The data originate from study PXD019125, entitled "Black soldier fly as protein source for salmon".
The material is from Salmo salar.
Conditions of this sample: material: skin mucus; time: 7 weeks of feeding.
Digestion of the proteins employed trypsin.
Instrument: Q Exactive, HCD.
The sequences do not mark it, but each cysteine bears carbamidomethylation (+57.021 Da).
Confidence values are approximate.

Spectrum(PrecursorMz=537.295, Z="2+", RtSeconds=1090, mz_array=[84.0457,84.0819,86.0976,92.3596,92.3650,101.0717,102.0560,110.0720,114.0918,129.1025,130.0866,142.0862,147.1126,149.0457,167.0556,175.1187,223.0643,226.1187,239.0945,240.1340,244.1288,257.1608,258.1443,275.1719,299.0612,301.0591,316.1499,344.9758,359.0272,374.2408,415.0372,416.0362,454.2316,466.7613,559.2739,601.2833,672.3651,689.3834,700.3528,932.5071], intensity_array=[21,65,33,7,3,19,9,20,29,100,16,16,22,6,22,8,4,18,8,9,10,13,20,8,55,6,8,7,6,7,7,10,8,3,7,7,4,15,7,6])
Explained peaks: {"y1": 147.1126, "y2": 275.1719, "y3": 374.2408, "y6": 689.3834, "y8": 932.5071, "y8^2": 466.7613, "b1": 142.0862, "b5": 601.2833, "b6": 700.3528, "y1-18": 129.1025, "y1-17": 130.0866, "y2-18": 257.1608, "y2-17": 258.1443, "b4-18": 454.2316, "a1": 114.0918, "int. SEV": 316.1499, "E-18 immonium": 84.0457, "K-17 immonium": 84.0819, "Q immonium": 101.0717, "E immonium": 102.0560}
ID: [Acetyl]-VDKSEVVQK
Confidence in the match: near certain
Other possibilities: none found
Mods: acetylation on the N-terminus | Formula: C46H80N12O17 | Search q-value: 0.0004 | From protein: 14-3-3 protein beta/alpha-A (LOC106600193, A0ABM3EAP0) | Residues: 2-10 | Species: Salmo salar | Observed mass: 1072.575 Da | Order taken from the database: D2-K3, S4-E5